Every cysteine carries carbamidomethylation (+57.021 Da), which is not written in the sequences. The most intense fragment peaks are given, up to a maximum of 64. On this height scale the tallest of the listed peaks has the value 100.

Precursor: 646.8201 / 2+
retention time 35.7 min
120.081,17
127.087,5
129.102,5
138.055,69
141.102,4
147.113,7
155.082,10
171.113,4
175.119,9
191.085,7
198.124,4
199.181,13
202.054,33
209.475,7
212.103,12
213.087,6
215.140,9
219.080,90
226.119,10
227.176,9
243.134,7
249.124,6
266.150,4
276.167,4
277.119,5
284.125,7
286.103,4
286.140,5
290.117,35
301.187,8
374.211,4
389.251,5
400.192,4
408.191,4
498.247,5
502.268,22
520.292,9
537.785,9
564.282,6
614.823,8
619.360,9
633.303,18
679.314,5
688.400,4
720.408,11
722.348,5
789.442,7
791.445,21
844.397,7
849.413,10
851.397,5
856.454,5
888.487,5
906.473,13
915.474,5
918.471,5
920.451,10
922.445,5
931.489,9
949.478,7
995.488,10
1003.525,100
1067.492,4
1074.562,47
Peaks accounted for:
175.119 y_1
276.167 y_2
389.251 y_3
520.292 y_4
619.360 y_5
720.408 y_6
791.445 y_7
906.473 y_8
1003.525 y_9
502.268 y_9 2+
1074.562 y_10
537.785 y_10 2+
219.080 b_2
290.117 b_3
155.082 b_2-CH4SO
226.119 b_3-CH4SO
191.085 a_2
614.823 precursor-CH4SO 2+
213.087 internal-PD
215.140 internal-LT
284.125 internal-APD
Proposed peptide: AM(+15.99)APDATVMLTR (confidence 0.99)
PTMs: oxidation on M2
Molecular formula: C53H93N15O18S2
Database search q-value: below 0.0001

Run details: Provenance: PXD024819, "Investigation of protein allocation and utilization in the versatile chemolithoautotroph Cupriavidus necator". The sample was sourced from Cupriavidus necator H16. Recorded for this sample: strain: H16 (DSM 428); genome: GCA_000009285.2; material: whole cells; setting: chemostat steady state; medium: minimal medium, ammonium limitation (fructose carbon source); dilution rate: 0.25 per hour. Cleaved with trypsin. The peptide ions were fragmented by HCD; the mass spectrometer was Q Exactive HF.